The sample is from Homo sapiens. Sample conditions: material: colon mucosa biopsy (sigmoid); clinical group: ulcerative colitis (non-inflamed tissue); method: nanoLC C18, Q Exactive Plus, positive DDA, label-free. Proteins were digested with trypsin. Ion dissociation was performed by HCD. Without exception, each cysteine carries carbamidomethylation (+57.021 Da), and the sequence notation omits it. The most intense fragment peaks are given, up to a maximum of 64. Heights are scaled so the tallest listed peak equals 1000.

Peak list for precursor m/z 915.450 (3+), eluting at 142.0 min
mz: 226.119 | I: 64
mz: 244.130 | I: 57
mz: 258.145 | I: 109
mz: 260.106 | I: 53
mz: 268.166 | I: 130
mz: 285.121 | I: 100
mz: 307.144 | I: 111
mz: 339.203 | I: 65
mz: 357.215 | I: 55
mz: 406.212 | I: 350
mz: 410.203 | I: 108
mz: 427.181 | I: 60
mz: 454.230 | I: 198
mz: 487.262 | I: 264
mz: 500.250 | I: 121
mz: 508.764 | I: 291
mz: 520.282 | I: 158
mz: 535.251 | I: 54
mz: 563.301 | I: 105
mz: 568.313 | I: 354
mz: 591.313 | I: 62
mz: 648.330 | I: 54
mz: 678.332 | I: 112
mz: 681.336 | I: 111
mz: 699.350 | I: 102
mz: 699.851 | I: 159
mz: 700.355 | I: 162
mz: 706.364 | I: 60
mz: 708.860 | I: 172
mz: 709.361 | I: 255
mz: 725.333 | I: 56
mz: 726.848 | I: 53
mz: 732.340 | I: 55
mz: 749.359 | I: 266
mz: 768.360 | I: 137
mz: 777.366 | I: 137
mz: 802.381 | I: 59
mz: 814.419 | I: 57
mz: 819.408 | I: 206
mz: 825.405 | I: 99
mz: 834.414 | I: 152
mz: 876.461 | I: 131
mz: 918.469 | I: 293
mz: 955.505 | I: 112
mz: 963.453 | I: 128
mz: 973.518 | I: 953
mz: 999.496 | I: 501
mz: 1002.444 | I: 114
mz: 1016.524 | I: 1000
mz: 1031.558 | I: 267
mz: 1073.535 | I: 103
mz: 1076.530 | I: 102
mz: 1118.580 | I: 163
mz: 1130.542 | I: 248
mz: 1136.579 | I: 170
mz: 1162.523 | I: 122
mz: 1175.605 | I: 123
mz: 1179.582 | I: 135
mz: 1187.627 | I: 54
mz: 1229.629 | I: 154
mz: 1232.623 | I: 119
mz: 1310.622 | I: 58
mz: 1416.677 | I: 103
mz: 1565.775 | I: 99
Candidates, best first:
#1 KDLYANNVLSGGTTMYPGIADRMQ[+0.9840]K | 80%
#2 KDLYANNVLSGGTTMYPGIADR[+0.9840]MQK | 15%
Annotation (top candidate):
226.119 → b2-H2O
244.130 → b2
258.145 → y2-H2O
268.166 → PGI internal
339.203 → b3-H2O
357.215 → b3
410.203 → b7^2+
454.230 → PGIAD internal
500.250 → y9-NH3^2+
508.764 → y9^2+
520.282 → b4
563.301 → y4
591.313 → b5
678.332 → y5
708.860 → b14-H2O^2+
709.361 → b14-NH3^2+
732.340 → y6-NH3
749.359 → y6
802.381 → b7-NH3
819.408 → b7
834.414 → y23^3+
918.469 → b8
999.496 → y9-NH3
1016.524 → y9
1031.558 → b9
1118.580 → b10
1175.605 → b11
1179.582 → y10
1232.623 → b12
1310.622 → y11
1565.775 → b15